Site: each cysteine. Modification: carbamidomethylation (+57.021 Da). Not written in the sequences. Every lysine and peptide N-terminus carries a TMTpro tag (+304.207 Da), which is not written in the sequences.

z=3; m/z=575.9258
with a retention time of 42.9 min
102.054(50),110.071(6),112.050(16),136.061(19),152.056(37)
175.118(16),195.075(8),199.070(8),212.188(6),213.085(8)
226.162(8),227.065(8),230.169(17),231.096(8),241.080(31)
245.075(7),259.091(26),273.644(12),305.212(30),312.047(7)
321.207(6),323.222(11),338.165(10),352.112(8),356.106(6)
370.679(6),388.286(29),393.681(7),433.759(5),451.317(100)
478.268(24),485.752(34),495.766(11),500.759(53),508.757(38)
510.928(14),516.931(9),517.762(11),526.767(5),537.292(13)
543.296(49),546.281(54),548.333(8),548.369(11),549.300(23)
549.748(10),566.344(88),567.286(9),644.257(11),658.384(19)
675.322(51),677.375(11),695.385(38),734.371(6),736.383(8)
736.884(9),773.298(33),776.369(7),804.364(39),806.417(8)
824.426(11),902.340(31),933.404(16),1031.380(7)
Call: GS[+79.9663]DEEEEDK
Match confidence: 0.99
Not ruled out: nothing close
Formula: C55[13C]14H111N12[15N]4O32P | Mass error: -4.8 ppm | Share of listed intensity explained: 53% | Bond coverage: 6 of 8 | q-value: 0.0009 | Stretches of unproven order: G1-D3
Peak assignments:
102.054(50) "immonium E",110.071(6) "none",112.050(16) "none",136.061(19) "none",152.056(37) "none"
175.118(16) "none",195.075(8) "none",199.070(8) "none",212.188(6) "none",213.085(8) "none"
226.162(8) "y1 2+",227.065(8) "internal DE-H2O",230.169(17) "none",231.096(8) "internal EE-CO",241.080(31) "internal EE-H2O"
245.075(7) "internal DE",259.091(26) "internal EE",273.644(12) "none",305.212(30) "tag ion",312.047(7) "none"
321.207(6) "none",323.222(11) "none",338.165(10) "none",352.112(8) "none",356.106(6) "none"
370.679(6) "none",388.286(29) "none",393.681(7) "none",433.759(5) "none",451.317(100) "y1"
478.268(24) "none",485.752(34) "none",495.766(11) "none",500.759(53) "none",508.757(38) "none"
510.928(14) "none",516.931(9) "none",517.762(11) "none",526.767(5) "none",537.292(13) "none"
543.296(49) "none",546.281(54) "b3-H3PO4",548.333(8) "y2-H2O",548.369(11) "none",549.300(23) "none"
549.748(10) "none",566.344(88) "y2",567.286(9) "none",644.257(11) "b3",658.384(19) "none"
675.322(51) "b4-H3PO4",677.375(11) "y3-H2O",695.385(38) "y3",734.371(6) "none",736.383(8) "none"
736.884(9) "none",773.298(33) "b4",776.369(7) "none",804.364(39) "b5-H3PO4",806.417(8) "y4-H2O"
824.426(11) "y4",902.340(31) "b5",933.404(16) "b6-H3PO4",1031.380(7) "b6"

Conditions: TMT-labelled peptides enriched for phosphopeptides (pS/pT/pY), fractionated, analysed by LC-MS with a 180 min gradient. Experimental condition: fraction: 1. Protease for the digest: trypsin. Spectra were acquired by HCD fragmentation.